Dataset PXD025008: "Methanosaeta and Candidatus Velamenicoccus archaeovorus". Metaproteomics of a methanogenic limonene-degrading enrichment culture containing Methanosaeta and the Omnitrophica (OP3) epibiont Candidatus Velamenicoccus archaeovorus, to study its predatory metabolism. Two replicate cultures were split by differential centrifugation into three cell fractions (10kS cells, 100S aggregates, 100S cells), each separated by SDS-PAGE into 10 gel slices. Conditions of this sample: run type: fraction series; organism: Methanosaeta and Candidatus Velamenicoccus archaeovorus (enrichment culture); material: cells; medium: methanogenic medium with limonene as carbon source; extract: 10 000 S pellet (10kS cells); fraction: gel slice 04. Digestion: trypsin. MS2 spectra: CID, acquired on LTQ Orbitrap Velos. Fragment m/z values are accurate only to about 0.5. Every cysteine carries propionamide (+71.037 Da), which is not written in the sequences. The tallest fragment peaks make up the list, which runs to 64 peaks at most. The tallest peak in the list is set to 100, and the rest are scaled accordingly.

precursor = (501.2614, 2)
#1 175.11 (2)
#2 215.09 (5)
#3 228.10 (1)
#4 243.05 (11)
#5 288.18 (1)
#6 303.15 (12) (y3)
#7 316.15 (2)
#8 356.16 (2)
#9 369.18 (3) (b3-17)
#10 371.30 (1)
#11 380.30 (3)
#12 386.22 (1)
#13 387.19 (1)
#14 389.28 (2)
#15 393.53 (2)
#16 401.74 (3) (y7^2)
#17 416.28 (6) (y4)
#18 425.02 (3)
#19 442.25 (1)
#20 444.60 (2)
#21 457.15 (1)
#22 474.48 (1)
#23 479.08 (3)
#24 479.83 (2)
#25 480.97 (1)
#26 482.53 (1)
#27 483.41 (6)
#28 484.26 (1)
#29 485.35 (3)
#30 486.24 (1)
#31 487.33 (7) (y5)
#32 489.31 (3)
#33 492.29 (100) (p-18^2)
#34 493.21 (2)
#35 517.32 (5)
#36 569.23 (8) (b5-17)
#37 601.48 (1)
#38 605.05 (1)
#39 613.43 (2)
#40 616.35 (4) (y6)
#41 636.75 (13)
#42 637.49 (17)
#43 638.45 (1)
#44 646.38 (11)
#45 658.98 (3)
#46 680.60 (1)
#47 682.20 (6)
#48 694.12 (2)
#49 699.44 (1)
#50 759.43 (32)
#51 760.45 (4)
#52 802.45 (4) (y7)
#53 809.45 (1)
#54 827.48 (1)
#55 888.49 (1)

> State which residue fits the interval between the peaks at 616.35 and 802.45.
The spacing comes out at 186.10. That corresponds to tryptophan (W), residue mass 186.08.

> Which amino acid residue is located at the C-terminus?
R, arginine.

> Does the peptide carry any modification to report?
The answer is no.

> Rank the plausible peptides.
QAWEAIGAR (prob. 0.99)

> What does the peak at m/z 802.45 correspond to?
m/z 802.45: y7, the last 7 residues (WEAIGAR), charge 1+.